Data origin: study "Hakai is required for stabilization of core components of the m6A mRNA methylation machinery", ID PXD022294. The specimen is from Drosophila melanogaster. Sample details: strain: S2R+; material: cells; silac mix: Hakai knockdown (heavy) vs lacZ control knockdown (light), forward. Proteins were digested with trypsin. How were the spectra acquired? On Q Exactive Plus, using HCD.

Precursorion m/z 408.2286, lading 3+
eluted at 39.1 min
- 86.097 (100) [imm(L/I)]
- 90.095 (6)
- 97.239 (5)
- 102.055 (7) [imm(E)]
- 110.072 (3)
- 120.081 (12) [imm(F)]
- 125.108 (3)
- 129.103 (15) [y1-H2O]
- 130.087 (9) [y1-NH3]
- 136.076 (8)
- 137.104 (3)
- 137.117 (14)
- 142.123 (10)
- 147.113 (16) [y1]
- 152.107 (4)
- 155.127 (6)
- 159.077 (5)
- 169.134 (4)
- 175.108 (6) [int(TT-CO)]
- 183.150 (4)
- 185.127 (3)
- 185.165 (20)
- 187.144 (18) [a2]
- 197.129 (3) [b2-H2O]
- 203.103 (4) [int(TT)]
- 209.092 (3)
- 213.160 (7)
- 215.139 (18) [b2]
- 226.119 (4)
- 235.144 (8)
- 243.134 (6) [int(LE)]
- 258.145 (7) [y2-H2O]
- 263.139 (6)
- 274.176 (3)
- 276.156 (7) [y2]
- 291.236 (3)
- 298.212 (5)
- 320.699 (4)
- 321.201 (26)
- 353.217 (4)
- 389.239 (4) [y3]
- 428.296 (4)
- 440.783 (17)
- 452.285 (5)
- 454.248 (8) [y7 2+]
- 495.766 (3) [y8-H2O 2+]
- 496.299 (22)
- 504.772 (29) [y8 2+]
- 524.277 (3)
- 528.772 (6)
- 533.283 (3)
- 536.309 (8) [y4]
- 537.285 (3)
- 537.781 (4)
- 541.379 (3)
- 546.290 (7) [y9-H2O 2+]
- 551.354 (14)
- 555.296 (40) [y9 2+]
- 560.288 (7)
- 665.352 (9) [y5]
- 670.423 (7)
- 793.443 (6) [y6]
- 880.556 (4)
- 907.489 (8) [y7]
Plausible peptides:
  LTTNKEFLEK (0.99)
Modified residues: none | Molecular formula: C55H91N13O18 | Calculated mass: 1221.6605 Da | Precursor error: +2.8 ppm | Organism: Drosophila melanogaster | Neutral mass: 1221.664 Da